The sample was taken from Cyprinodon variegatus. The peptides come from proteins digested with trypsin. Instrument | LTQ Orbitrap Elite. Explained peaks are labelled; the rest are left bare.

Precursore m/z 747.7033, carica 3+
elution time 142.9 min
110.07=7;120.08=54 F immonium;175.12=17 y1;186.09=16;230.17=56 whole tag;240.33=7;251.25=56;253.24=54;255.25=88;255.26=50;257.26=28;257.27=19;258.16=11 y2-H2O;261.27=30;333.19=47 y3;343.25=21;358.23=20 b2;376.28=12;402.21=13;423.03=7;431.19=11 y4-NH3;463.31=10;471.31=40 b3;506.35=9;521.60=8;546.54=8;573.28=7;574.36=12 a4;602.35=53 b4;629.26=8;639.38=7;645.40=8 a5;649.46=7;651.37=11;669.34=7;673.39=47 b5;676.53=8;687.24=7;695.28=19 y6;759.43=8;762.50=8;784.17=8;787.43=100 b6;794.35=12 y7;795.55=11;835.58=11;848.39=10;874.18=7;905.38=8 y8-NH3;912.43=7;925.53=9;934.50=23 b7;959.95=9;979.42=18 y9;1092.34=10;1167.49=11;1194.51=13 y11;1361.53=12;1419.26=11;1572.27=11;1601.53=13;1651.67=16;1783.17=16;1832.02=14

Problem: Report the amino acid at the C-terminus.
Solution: Arginine, symbol R.

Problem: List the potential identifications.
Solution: {"[TMT6plex]-GALMANFLSQGQVC[Carbamidomethyl]SN[Deamidated]GTR": "99%"}

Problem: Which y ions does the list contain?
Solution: y1, y3, y6, y7, y9 and y11.

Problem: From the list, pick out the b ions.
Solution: b2, b3, b4, b5, b6 and b7.